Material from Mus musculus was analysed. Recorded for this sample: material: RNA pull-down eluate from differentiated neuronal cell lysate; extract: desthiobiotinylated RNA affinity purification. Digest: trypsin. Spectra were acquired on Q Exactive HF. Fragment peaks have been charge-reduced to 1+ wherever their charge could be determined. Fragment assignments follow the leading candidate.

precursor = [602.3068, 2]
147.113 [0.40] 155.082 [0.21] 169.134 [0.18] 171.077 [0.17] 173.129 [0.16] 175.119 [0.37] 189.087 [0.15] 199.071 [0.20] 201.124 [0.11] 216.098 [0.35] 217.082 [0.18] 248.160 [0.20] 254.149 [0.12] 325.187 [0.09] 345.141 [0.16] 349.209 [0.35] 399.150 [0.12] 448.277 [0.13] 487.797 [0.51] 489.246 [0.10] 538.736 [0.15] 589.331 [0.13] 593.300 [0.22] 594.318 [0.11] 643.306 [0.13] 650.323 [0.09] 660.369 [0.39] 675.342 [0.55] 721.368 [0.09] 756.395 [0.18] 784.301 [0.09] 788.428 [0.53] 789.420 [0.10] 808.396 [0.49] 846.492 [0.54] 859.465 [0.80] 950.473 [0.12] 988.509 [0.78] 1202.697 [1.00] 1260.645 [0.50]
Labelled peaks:
175.119	y1+
593.300	y5+
650.323	y6+
721.368	y7+
808.396	y8+
950.473	y10+
155.082	b2+
254.149	b3+
325.187	b4+
489.246	y4-NH3+
Peptide call: GPVAASAGSPAYR [high]
Modifications: none
Molecular formula: C52H82N16O17
Error: -4.4 ppm
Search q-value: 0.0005
Protein match: Zinc finger protein ZXDC (Zxdc, Q8C8V1)
Residues: 165-177
Species: Mus musculus
Measured neutral mass: 1202.599 Da
Likely co-fragmented peptide: TNEAQAIETAR/2 at m/z 602.30, with b2+ 216.098, b3+ 345.141, y5+ 589.331, y6+ 660.369, y7+ 788.428, y8+ 859.465, y9+ 988.509